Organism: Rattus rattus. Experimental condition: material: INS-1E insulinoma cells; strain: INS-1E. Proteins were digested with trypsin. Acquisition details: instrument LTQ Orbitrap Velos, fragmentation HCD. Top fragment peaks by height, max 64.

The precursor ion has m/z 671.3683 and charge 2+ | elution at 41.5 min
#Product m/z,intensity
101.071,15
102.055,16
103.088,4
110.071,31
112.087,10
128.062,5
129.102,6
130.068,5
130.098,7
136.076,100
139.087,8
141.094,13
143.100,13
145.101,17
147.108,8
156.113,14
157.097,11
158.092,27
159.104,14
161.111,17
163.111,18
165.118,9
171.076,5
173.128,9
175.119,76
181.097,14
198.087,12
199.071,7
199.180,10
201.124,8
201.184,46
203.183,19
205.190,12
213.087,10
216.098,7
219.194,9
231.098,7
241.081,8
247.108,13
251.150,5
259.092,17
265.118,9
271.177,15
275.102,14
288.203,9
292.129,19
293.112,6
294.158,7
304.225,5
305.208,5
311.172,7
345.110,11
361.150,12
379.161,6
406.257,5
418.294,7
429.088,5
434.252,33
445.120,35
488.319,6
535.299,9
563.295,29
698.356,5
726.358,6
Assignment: (+304.21)-EEYQSLIR, secure
Elemental formula: C52[13C]7H96N15[15N]O19
Monoisotopic mass: 1340.7243 Da
Precursor mass error: -1.7 ppm
Bonds covered: 6 of 7
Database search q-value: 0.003
Precursor neutral mass: 1340.722 Da
Order not fixed by the main ion series: S5-L6
Annotated peaks: y(1) at 175.119, y(2) at 288.203, y(4) at 488.319, b(1) at 434.252, b(2) at 563.295, b(3) at 726.358, y(1)-17 at 158.092, y(2)-17 at 271.177, a(1) at 406.257, a(2) at 535.299, a(3) at 698.356, YQS-18 internal at 361.150, YQS internal at 379.161, Imm-Q at 101.071, Imm-E at 102.055, Imm-R-17 at 112.087, Imm-Y at 136.076, tag ion at 305.208